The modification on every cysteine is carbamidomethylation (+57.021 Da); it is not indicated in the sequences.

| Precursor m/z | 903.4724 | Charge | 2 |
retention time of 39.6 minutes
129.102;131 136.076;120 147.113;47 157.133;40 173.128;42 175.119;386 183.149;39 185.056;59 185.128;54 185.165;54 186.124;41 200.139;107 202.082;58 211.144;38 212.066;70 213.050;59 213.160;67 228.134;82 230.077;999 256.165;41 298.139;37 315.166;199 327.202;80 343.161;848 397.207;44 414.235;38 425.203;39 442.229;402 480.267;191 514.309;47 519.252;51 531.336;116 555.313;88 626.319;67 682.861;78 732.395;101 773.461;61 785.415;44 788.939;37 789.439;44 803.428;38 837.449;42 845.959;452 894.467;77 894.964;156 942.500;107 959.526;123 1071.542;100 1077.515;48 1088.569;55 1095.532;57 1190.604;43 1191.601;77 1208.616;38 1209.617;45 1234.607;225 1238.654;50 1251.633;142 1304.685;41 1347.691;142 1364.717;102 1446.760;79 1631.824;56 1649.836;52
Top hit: DNIVIYEGELESLRR (99%)
PTMs: none; Calculated mass: 1804.9319 Da; Precursor mass error: -0.9 ppm; Intensity explained: 84%; Bond coverage: 10 of 14; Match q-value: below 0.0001; Protein: Translation initiation factor IF-2 (infB, B6ENE2); Protein positions: 834-848; Taxon: Aliivibrio salmonicida; Precursor neutral mass: 1804.930 Da; Stretches of unproven order: G8-E9, L10-E11, S12-R14
Matched peaks: {"136.076": "immonium Y", "175.119": "y1", "185.165": "internal IV-CO", "200.139": "internal NI-CO", "202.082": "a2", "212.066": "b2-H2O", "213.050": "b2-NH3", "213.160": "internal IV", "228.134": "internal NI", "230.077": "b2", "315.166": "a3", "327.202": "internal NIV", "343.161": "b3", "414.235": "a4", "425.203": "b4-NH3", "442.229": "b4", "480.267": "y8++", "514.309": "y4-NH3", "531.336": "y4", "555.313": "b5", "626.319": "y10++", "682.861": "y11++", "732.395": "y12++", "773.461": "y6", "788.939": "y13++", "789.439": "y13++ M+1", "837.449": "y14-NH3++", "845.959": "y14++", "894.467": "parent-H2O++", "894.964": "parent-NH3++", "942.500": "y8-NH3", "959.526": "y8", "1071.542": "y9-NH3", "1088.569": "y9", "1234.607": "y10-NH3", "1251.633": "y10", "1347.691": "y11-NH3", "1364.717": "y11", "1446.760": "y12-NH3", "1631.824": "b14"}

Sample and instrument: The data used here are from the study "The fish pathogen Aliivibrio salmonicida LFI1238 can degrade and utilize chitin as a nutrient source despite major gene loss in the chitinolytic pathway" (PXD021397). The sample analysed here came from Aliivibrio salmonicida LFI1238. Proteins were proteolysed with trypsin. Note that the data were acquired on Q Exactive with HCD fragmentation.